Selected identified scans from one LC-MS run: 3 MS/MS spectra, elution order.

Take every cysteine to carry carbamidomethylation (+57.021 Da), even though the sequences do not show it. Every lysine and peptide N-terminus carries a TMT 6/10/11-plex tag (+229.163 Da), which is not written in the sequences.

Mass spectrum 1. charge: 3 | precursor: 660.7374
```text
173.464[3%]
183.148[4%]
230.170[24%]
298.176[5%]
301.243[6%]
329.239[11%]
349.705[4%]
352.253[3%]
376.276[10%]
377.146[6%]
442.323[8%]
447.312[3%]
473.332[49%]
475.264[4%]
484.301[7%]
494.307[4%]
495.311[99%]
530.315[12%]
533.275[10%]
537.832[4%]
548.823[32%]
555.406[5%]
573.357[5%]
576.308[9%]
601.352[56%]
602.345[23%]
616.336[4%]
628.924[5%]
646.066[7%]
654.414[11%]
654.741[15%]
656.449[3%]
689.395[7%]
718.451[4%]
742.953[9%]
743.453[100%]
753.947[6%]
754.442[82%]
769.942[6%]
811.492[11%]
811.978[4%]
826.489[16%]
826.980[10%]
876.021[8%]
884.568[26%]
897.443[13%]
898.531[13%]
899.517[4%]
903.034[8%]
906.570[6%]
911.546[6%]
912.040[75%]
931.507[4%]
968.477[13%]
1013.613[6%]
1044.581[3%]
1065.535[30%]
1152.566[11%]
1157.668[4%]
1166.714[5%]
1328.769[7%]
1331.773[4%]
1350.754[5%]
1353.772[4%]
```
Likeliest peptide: VLLTLDEKDPK with a sodium ion in place of a proton (+21.982 Da) (unlocalised)
How sure: very likely, 90%
Precursor neutral mass: 1979.190 Da
What each peak is: 376.276 (y1+), 473.332 (y2+), 484.301 (y4++), 548.823 (y5++), 769.942 (y9++), 826.489 (y10++), 329.239 (b1+), 442.323 (b2+), 555.406 (b3+), 656.449 (b4+), 884.568 (b6+), 1013.613 (b7+), 754.442 (b9++), 301.243 (a1+), 654.741 (prec-H2O+++), 230.170 (whole tag)

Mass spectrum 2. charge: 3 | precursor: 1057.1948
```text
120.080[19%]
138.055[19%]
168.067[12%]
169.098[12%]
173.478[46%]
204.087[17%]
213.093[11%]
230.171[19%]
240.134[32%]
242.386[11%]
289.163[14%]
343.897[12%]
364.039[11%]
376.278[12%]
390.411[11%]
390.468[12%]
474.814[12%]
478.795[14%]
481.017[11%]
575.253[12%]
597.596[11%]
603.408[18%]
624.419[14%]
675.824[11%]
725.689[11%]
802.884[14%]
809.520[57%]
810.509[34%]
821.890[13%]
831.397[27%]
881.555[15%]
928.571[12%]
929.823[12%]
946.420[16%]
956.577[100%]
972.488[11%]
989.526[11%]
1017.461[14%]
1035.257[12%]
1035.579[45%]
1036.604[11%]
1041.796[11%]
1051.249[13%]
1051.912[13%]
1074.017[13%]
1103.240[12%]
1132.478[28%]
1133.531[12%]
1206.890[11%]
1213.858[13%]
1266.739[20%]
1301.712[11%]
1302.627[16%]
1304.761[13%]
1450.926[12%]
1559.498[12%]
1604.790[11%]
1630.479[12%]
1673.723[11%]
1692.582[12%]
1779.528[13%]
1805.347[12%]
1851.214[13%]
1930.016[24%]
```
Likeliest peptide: LAPLGGAFPAAALAGDEDGLDADEEAAAAGGR via the M+1 peak
How sure: very likely, 90%
PTMs: only the fixed ones
Backbone bonds with an ion: 9 of 31
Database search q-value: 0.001
Protein: Uncharacterized protein (CHLRE_12g497350v5, A0A2K3D3G3)
Protein positions: 364-395
Precursor neutral mass: 3168.563 Da (M+1 peak)
What each peak is: 289.163 (y3+), 831.397 (y9+), 946.420 (y10+), 1017.461 (y11+), 1132.478 (y12+), 624.419 (b4+), 809.520 (b7+), 956.577 (b8+), 1266.739 (b12+), 240.134 (int PAA), 120.080 (Imm-F), 230.171 (whole tag)

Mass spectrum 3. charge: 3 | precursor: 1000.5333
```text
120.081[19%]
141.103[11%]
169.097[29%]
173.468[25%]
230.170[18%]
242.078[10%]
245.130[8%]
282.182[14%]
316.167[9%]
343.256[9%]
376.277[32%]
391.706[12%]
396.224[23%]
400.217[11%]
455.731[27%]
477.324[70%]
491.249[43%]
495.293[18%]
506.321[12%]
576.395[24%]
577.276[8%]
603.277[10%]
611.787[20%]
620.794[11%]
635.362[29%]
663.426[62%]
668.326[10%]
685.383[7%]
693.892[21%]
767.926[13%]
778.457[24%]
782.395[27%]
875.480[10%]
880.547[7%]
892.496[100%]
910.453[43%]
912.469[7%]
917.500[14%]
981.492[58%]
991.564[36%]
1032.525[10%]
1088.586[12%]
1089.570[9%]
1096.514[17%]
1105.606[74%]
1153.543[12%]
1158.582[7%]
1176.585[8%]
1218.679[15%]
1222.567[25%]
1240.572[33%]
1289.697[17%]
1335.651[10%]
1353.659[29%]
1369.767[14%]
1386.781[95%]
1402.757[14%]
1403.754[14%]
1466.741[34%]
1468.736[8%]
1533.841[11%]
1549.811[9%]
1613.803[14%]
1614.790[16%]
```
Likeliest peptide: LYEM(ox)QAN(deam)GSLLFPAINVNDSVTK
How sure: near certain, 99%
PTMs: oxidation on M4 and deamidation on N7
Backbone bonds with an ion: 21 of 22
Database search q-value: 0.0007
Protein: Adenosylhomocysteinase (CHLRE_03g204250v5, A8IXE0)
Protein positions: 212-234
Precursor neutral mass: 2998.578 Da
What each peak is: 376.277 (y1+), 477.324 (y2+), 576.395 (y3+), 663.426 (y4+), 778.457 (y5+), 892.496 (y6+), 991.564 (y7+), 1105.606 (y8+), 1218.679 (y9+), 1386.781 (y11+), 693.892 (y11++), 1533.841 (y12+), 343.256 (b1+), 506.321 (b2+), 635.362 (b3+), 782.395 (b4+), 910.453 (b5+), 981.492 (b6+), 1096.514 (b7+), 1153.543 (b8+), 1240.572 (b9+), 1353.659 (b10+), 1466.741 (b11+), 1613.803 (b12+), 1088.586 (y8-NH3+), 1369.767 (y11-NH3+), 685.383 (y11-NH3++), 917.500 (b6-CH4SO+), 1032.525 (b7-CH4SO+), 1222.567 (b9-H2O+), 1335.651 (b10-H2O+), 1549.811 (b12-CH4SO+), 141.103 (int PA-CO), 169.097 (int PA), 245.130 (int FP), 282.182 (int PAI), 316.167 (int FPA), 396.224 (int PAIN), 495.293 (int PAINV), 120.081 (Imm-F), 230.170 (whole tag)

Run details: Biological source: Chlamydomonas reinhardtii. The study examines extracellular vesicles released by the green microalga Chlamydomonas reinhardtii at different growth stages and under nitrogen depletion. EV proteomes were compared across logarithmic growth, nitrogen depletion and plateau (stationary) stage cultures, each in triplicate. Cells grown in TAP or nitrogen-free TAP under continuous light at 25 °C; extracellular vesicles isolated from culture medium and proteins analysed by LC-MS/MS on an Orbitrap Fusion. Conditions of this sample: material: extracellular vesicles from culture medium. The peptides result from digestion with trypsin. Instrument = Orbitrap Fusion; fragmentation = HCD.